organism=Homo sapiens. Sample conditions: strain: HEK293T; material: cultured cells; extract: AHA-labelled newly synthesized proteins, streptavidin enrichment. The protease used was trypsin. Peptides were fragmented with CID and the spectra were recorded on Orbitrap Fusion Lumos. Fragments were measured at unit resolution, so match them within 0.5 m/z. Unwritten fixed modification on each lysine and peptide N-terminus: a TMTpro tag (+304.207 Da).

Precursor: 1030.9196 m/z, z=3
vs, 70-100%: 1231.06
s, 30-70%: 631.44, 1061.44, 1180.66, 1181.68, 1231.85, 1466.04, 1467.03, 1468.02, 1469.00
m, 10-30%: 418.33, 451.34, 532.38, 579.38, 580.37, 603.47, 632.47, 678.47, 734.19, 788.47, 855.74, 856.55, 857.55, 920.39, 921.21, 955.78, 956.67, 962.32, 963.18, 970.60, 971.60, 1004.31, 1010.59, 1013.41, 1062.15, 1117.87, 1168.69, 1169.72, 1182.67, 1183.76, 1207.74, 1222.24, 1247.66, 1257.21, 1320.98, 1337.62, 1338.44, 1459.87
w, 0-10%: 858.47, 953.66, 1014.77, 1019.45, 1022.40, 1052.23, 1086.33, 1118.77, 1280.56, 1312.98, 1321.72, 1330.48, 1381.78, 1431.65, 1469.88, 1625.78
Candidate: INVPELPTPDEDNKLEVQK (very high)
Mods: only the fixed ones; Chemical formula: C119[13C]21H231N27[15N]6O43; Theoretical neutral mass: 3089.7430 Da; Intensity explained: 41%; Cleavages seen: 11 of 18; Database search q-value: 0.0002; Protein: Centromere/kinetochore protein zw10 homolog (ZW10, O43264); Residues: 431-449; Observed mass: 3089.737 Da; Order not fixed by the main ion series: P4-E5, P7-T8, P9-D12, N13-K14, L15-E16
Marked peaks:
b1: 418.33
y1: 451.34
b2: 532.38
y2: 579.38
a3: 603.47
b3: 631.44
b3 iso1: 632.47
y3: 678.47
y7++: 734.19
y5: 920.39
y11++: 962.32
b6: 970.60
b6 iso1: 971.60
y13-H2O++: 1052.23
y13++: 1061.44
b14++: 1086.33
y14++: 1117.87
b8: 1168.69
b8 iso1: 1169.72
y16++: 1231.06
b17-H2O++ or b9-H2O: 1247.66
y17++: 1280.56
b18++: 1320.98
y18++: 1337.62